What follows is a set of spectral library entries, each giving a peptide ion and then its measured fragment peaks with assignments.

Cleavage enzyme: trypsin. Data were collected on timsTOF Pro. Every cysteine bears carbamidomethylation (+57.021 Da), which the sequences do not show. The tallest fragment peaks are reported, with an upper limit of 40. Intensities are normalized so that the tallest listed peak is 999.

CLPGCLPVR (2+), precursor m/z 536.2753
798.427/999 [y7]|701.374/262 [y6]|315.108/127 [internal-PGC]|246.125/117 [a2]|371.238/76 [y3]
354.211/61 [y3-NH3]|673.361/45|781.403/45 [y7-NH3]|601.225/42|644.350/40 [y5]
355.223/38|525.247/33 [internal-PGCLP]|552.219/30|796.411/30|456.236/24
428.199/24 [b4]|569.269/22|812.473/21|687.318/20|440.213/19
610.363/19|479.750/18|400.194/18|403.237/18|328.219/17
230.834/17|521.297/16|233.128/16|312.214/16|383.197/15
470.277/15|359.153/14|384.172/14|487.243/14|216.091/14
333.177/14|569.243/14|429.214/13|331.142/13 [internal-GCL]|452.117/13
Chance of being right: 0.95

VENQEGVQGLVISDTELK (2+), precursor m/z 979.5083
1958.008/999 [precursor]|1958.899/994|1956.913/621|692.342/272 [y6]|805.427/255 [y7]
1074.599/196 [y10]|1940.986/193|1202.663/176 [y11]|1729.896/159 [y16]|756.352/153 [b7]
600.261/133 [b5]|904.495/131 [y8]|969.992/131|1939.904/103|1712.864/87 [y16-NH3]
739.321/83 [b7-NH3]|657.282/74 [b6]|1054.523/72 [b10]|471.220/70 [b4]|1615.862/68 [y15]
884.412/67 [b8]|867.382/61 [b8-NH3]|728.350/58|605.311/54 [y5]|1202.693/43
1359.760/43|555.239/42|856.935/42 [y16-NH3^2]|1921.837/41|1266.670/41 [b12]
738.340/39 [b7-H2O]|656.293/36|528.240/30|1153.582/30 [b11]|981.390/30
1487.800/30 [y14]|622.247/29|981.486/29|1913.803/29|583.234/29 [b5-NH3]
Chance of being right: 0.99

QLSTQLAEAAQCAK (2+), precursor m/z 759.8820
1500.746/999|1518.763/938|1519.728/805|848.393/565 [y8]|961.473/357 [y9]
777.348/333 [y7]|1483.717/238|1473.590/236|1521.689/211|506.235/206 [y4]
1499.703/204|648.310/177 [y6]|654.344/162 [b6-NH3]|1089.536/162 [y10]|1499.603/160
1453.611/160|577.277/155 [y5]|702.410/149|728.805/143|1407.570/137
1518.596/135|724.393/126 [b7-H2O]|593.205/123|844.394/114|1278.621/113
1436.709/104|541.259/103 [b5-NH3]|1319.586/102|625.812/101|686.221/94
751.804/93|741.303/89|742.296/86|342.128/85|584.209/85
750.845/85|243.150/83|540.278/80 [b5-H2O]|930.520/77|584.293/74
Chance of being right: 0.99

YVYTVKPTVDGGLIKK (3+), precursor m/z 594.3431
1027.611/999 [y10]|1518.883/270 [y14]|730.445/207 [y7]|1155.710/201 [y11]|881.509/191
575.255/189|910.412/184|615.414/160 [y6]|975.449/156|768.425/152
640.331/145|846.407/133|899.510/100|622.320/96|247.105/94
753.411/91|646.292/89|759.369/79|1018.509/72|498.254/71
455.258/67|830.513/64|509.230/63 [b4-H2O]|298.171/63|940.550/62
1157.722/60|428.188/59|515.277/58|346.175/56|413.200/55 [internal-PTVD]
627.887/54 [y12^2]|275.212/51 [y2]|662.387/51|525.262/50|782.402/50
470.224/47 [internal-PTVDG]|612.330/47|527.249/46 [b4]|235.141/45 [a2]|448.740/43
Chance of being right: 0.99